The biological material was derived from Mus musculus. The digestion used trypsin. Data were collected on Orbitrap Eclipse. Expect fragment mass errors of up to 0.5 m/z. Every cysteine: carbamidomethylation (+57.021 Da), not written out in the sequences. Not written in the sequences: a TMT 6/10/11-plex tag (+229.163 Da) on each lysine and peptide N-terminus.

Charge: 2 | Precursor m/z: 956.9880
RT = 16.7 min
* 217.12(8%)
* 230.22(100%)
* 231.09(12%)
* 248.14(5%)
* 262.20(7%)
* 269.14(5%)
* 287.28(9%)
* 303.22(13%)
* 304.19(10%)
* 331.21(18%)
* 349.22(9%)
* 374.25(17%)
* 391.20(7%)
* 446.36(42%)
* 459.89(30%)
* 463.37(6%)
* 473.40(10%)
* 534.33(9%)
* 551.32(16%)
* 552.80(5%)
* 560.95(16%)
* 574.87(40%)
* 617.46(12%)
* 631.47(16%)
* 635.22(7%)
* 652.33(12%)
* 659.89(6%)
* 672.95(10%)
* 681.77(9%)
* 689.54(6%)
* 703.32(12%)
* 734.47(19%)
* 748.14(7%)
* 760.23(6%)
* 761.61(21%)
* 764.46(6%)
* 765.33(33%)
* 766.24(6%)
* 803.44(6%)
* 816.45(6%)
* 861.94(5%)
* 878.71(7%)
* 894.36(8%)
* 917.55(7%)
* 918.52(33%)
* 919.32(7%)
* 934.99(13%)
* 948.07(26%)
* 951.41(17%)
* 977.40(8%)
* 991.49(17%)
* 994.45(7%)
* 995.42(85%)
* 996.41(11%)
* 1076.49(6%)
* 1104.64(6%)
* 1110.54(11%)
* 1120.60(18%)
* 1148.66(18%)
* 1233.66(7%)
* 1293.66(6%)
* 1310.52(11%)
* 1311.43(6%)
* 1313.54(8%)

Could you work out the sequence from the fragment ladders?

Neutral precursor mass: 1911.961 Da, from m/z 956.9880 at charge 2+.

y ions in order from the C-terminus, measured from water plus a proton (19.018):
y2 304.19: +285.17 = a gap that fits E + R, or V + W (order open)
y3 391.20: +87.01 = S
y4 551.32: +160.12 = C(+57.02)
y5 652.33: +101.01 = T
y6 765.33: +113.00 = L/I
y7 894.36: +129.03 = E
y8 995.42: +101.06 = T
y9 1110.54: +115.12 = D
MH+ exceeds the last y ion by 802.43, corresponding to a gap (residues unknown)

b ions in order from the N-terminus, measured from a proton (1.007):
b1 331.21: +330.20 = T with the terminal +229.16
b2 446.36: +115.15 = D
b3 803.44: +357.08 = K(+229.16)
b4 918.52: +115.08 = D
b6 1148.66: +230.14 = a gap that fits D + D, or E + T, or M + V (order open)

Putting the steps together: TDKDTELTCS{285.17}. This is not a full sequence. Read L as L or I.

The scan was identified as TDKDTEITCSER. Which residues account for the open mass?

285.17 Da is ER, whose residues add up to 285.144.
The whole peptide comes to 1911.961 Da, against 1911.961 measured.

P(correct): 0.99
Assigned peaks: 303.22 [a1], 304.19 [y2], 331.21 [b1], 374.25 [y3-NH3 or y6-H2O 2+], 391.20 [y3], 446.36 [b2], 551.32 [y4], 574.87 [b6 2+], 631.47 [b7 2+], 635.22 [y5-NH3], 652.33 [y5], 734.47 [y10 2+], 765.33 [y6], 766.24 [y6 iso1], 803.44 [b3], 894.36 [y7], 918.52 [b4], 919.32 [b4 iso1], 948.07 [parent-H2O 2+], 977.40 [y8-H2O], 995.42 [y8], 996.41 [y8 iso1], 1110.54 [y9], 1120.60 [a6], 1148.66 [b6], 1233.66 [a7]